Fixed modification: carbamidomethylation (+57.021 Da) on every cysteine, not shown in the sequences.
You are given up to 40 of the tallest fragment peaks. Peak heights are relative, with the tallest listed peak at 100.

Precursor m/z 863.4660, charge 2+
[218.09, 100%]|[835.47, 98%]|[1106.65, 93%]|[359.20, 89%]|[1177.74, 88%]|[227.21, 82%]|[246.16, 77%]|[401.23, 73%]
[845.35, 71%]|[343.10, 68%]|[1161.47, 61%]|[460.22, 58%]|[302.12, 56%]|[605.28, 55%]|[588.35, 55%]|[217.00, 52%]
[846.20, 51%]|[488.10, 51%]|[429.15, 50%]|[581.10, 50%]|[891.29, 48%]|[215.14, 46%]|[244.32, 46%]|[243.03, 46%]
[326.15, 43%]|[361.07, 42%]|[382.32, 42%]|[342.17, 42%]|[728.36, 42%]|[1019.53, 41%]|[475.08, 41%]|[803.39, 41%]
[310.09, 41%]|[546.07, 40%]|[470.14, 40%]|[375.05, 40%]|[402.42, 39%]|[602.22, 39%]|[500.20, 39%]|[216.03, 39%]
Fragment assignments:
401.23,y3
728.36,y6
891.29,y7
1019.53,y8
1106.65,y9
1177.74,y10
361.07,b3
835.47,b8
215.14,b2-H2O
343.10,b3-H2O
602.22,b6-H2O
Top hit: MTQSTASQYLTILLR
Posterior probability: 99%
Runners-up: none close
PTMs: none; Monoisotopic mass: 1724.9131 Da; Mass error: +2.5 ppm; Matched intensity: 31%; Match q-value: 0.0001; From protein: Uncharacterized HTH-type transcriptional regulator YbzH (ybzH, C0H3S9); Taxon: Bacillus subtilis; Precursor neutral mass: 1724.917 Da; Stretches of unproven order: M1-Q3, S4-T5, L10-I12, L13-R15

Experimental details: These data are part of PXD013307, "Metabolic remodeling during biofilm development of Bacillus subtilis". organism=Bacillus subtilis subsp. subtilis NCIB 3610 = ATCC 6051 = DSM 10. Experimental condition: strain: NCIB 3610; material: pellicle biofilm cells; time: 32 h. Peptides were produced with trypsin as the protease. Ion dissociation was performed by HCD. Fragment masses are of low resolution, good to about 0.5 m/z.